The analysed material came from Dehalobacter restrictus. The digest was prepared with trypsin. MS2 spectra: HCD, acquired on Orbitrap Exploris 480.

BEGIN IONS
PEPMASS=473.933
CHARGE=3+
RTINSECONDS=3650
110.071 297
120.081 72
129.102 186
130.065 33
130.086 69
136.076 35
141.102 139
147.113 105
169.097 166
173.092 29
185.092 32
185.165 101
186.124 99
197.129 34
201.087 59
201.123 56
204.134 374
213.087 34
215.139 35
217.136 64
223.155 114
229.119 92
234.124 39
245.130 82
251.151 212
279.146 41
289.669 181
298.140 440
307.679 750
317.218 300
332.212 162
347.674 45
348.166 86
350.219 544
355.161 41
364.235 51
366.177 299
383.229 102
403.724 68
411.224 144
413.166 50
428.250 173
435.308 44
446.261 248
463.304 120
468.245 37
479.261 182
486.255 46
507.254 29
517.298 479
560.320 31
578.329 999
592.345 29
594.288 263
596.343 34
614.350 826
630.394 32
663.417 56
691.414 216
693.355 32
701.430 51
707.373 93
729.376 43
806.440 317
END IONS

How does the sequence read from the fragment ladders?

The precursor ion (m/z 473.933, charge 3+) has a neutral mass of 1418.777 Da.

Reading the y ions from the C-terminus, with water plus a proton (19.018) as the start:
y1 147.113: +128.095 = K
y2 204.134: +57.021 = G
y3 317.218: +113.084 = L/I
y4 446.261: +129.043 = E
y5 517.298: +71.037 = A
y6 614.350: +97.052 = P
y7 729.376: +115.026 = D
Whole peptide (MH+) minus the last y ion: 690.41 = residues not identified by this step

b fragments, read from the N-terminus, starting with one proton (1.007):
b 350.219: +349.212 = residues not identified by this step
b 463.304: +113.085 = L/I
b 578.329: +115.025 = D
b 691.414: +113.085 = L/I
b 806.440: +115.026 = D

Combined: <gap 349.212>LDLDPAELGK. These steps give only the mass of each gap. Leu and Ile weigh the same, so both are written L.

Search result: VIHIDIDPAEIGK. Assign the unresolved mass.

VIH accounts for the 349.212 gap (calc. 349.211).
The whole peptide comes to 1418.777 Da, against 1418.777 measured.

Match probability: 99%
Explained peaks: 147.113 is y1 +K, 204.134 is y2 +G, 317.218 is y3 +I, 446.261 is y4 +E, 517.298 is y5 +A, 614.350 is y6 +P, 307.679 is y6(2+), 729.376 is y7 +D, 350.219 is b3 +VIH, 463.304 is b4 +I, 578.329 is b5 +D, 289.669 is b5(2+), 691.414 is b6 +I, 806.440 is b7 +D, 403.724 is b7(2+), 129.102 is y1-H2O, 130.086 is y1-NH3, 186.124 is y2-H2O, 428.250 is y4-H2O, 596.343 is y6-H2O, 560.320 is b5-H2O, 185.165 is a2, 435.308 is a4, 663.417 is a6, 141.102 is internal PA-CO, 169.097 is internal PA, 173.092 is internal AE-CO, 185.092 is internal DP-CO, 201.087 is internal AE, 201.123 is internal ID-CO, 213.087 is internal DP, 223.155 is internal IH-CO, 229.119 is internal ID, 251.151 is internal IH, 298.140 is internal PAE, 364.235 is internal IHI, 366.177 is internal HID, 411.224 is internal PAEI, 413.166 is internal DPAE, 468.245 is internal PAEIG, 479.261 is internal IHID, 110.071 is immonium H